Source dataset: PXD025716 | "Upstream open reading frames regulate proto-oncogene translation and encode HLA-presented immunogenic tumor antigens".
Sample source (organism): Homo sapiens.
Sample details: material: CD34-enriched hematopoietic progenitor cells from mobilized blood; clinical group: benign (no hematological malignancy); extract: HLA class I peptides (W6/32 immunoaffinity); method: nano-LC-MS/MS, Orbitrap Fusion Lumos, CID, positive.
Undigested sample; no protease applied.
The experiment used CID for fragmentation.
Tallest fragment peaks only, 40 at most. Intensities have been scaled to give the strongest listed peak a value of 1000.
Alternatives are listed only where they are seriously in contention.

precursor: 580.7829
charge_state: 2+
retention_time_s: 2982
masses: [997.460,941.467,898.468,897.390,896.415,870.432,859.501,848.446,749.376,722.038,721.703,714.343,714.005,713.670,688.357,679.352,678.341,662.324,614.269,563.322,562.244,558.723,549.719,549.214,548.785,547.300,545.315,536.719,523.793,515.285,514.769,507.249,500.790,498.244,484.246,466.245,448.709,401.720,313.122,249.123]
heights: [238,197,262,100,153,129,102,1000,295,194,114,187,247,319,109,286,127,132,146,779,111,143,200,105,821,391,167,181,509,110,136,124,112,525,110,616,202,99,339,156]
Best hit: KRFDMAVM[Oxidation]F
Reliability: 99%
Modified residues: oxidation on M8; Explained intensity: 37%; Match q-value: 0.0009; Species: Homo sapiens; Residues the ladder does not order: K1-D4
Assignments: 249.12 [y(2)-CH4SO], 313.12 [y(2)], 498.24 [b(8)^2+], 547.30 [b(4)], 548.79 [prec-CH4SO^2+], 614.27 [y(5)], 678.34 [b(5)], 749.38 [b(6)], 848.45 [b(7)]